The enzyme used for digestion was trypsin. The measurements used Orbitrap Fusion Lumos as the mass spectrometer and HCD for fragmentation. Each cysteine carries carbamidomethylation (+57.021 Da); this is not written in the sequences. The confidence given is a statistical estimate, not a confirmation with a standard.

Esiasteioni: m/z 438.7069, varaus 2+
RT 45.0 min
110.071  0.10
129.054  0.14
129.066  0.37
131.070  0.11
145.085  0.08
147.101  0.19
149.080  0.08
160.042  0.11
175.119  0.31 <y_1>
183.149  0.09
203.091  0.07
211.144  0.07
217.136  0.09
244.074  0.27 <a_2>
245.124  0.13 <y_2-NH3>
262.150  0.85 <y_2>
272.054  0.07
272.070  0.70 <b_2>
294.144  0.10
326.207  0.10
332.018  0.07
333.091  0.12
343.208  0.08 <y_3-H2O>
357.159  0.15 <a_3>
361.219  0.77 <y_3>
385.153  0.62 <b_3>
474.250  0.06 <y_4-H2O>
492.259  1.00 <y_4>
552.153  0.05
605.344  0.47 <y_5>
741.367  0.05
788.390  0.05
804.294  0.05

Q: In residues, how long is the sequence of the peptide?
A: A total of 7 residues.

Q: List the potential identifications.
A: [-17.0265]-QCLMVSR [99%]

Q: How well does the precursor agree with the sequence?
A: Calc. m/z 438.7069, error -0.1 ppm.

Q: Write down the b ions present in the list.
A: b2 and b3.